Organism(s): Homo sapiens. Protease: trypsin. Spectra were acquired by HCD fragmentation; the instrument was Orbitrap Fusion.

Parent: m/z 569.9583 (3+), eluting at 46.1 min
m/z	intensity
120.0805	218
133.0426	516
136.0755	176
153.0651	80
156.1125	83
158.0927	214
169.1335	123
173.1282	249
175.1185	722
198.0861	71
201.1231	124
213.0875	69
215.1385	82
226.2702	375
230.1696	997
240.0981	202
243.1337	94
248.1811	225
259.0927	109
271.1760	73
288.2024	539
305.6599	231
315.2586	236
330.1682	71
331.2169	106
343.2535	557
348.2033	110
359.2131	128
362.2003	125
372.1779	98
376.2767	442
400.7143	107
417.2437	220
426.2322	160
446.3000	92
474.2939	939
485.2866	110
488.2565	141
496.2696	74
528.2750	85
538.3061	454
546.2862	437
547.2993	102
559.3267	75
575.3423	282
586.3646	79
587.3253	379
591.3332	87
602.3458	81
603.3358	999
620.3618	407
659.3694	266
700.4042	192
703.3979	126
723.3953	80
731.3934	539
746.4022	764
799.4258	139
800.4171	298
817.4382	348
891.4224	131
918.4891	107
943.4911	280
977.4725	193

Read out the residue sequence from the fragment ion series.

The precursor at m/z 569.9583, charge 3+, has a neutral mass of 1706.853 Da.

The y series goes from the C-terminus, and its starting value is water plus a proton (19.018):
y1 175.1185: +156.1007 = R
y2 288.2024: +113.0839 = L/I
y3 417.2437: +129.0413 = E
y4 546.2862: +129.0425 = E
y5 659.3694: +113.0832 = L/I
y6 746.4022: +87.0328 = S
y7 817.4382: +71.0360 = A
y8 977.4725: +160.0343 = C(+57.02)
From the last y ion up to MH+: 730.39 = a gap, left open

Starting from a proton (1.007), the b series reads from the N-terminus:
b1 343.2535: +342.2462 = L/I with the terminal +229.16
b2 474.2939: +131.0404 = M
b3 603.3358: +129.0419 = E
b4 731.3934: +128.0576 = Q
b5 891.4224: +160.0290 = C(+57.02)

The spectrum is assigned to [TMT6plex]-LMEQC[Carbamidomethyl]ASLEELR, calculated mass 1706.853 Da. Caveat: nothing in these steps tells L from I.

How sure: almost certain
Annotation: 133.0426 immonium C(cam); 158.0927 y1-NH3; 173.1282 SL-CO internal; 175.1185 y1; 201.1231 SL internal; 215.1385 LE-CO internal; 230.1696 whole tag; 243.1337 LE internal; 259.0927 EE internal; 271.1760 y2-NH3; 288.2024 y2; 315.2586 a1; 343.2535 b1; 372.1779 LEE internal; 400.7143 y7-NH3^2; 417.2437 y3; 446.3000 a2; 474.2939 b2; 528.2750 y4-H2O; 546.2862 y4; 575.3423 a3; 603.3358 b3; 659.3694 y5; 703.3979 a4; 731.3934 b4; 746.4022 y6; 799.4258 y7-H2O; 800.4171 y7-NH3; 817.4382 y7; 891.4224 b5; 977.4725 y8